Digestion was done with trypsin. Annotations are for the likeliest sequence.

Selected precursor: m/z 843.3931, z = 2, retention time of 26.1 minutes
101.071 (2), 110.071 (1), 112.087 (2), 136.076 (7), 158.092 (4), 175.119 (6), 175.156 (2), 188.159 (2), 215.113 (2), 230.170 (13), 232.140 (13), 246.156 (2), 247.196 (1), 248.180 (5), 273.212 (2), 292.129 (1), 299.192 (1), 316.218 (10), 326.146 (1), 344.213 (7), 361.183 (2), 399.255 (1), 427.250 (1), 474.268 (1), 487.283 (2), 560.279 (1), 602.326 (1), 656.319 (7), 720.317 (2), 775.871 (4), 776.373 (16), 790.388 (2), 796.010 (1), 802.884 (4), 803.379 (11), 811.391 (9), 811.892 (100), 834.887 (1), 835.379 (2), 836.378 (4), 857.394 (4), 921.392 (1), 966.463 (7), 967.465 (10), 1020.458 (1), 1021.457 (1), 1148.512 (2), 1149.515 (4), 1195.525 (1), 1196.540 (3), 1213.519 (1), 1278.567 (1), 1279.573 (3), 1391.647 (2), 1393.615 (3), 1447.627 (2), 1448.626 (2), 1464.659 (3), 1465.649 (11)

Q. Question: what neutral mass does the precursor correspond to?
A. 1684.772 Da, obtained as 2 × (m/z − 1.00728).

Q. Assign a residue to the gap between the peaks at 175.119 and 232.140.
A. The peaks are 57.021 apart, matching glycine (G) with residue mass 57.021.

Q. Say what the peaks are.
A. 230.170 = cleaved tag; 232.140 = y2; 316.218 = a1; 811.391 = p-64(2+); 966.463 = y8; 136.076 = imm. Y; 656.319 = b4-64; 344.213 = b1; 175.119 = y1; 857.394 = b6-64; 158.092 = y1-17; 361.183 = y3; 215.113 = y2-17; 101.071 = imm. Q; 1148.512 = b8-64; 720.317 = b4; 112.087 = imm. R-17; 921.392 = b6; 1195.525 = y10; 1278.567 = y11-64; 474.268 = y4; 427.250 = b2-64; 1021.457 = b7-64 iso1; 1020.458 = b7-64; 602.326 = y5

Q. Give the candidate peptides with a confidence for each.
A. {"(+229.16)-NM(+15.99)NDSNYQIEGR": "99%"}

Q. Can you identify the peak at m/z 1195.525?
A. m/z 1195.525 is due to y10, that is, the last 10 residues (NDSNYQIEGR), charge 1+.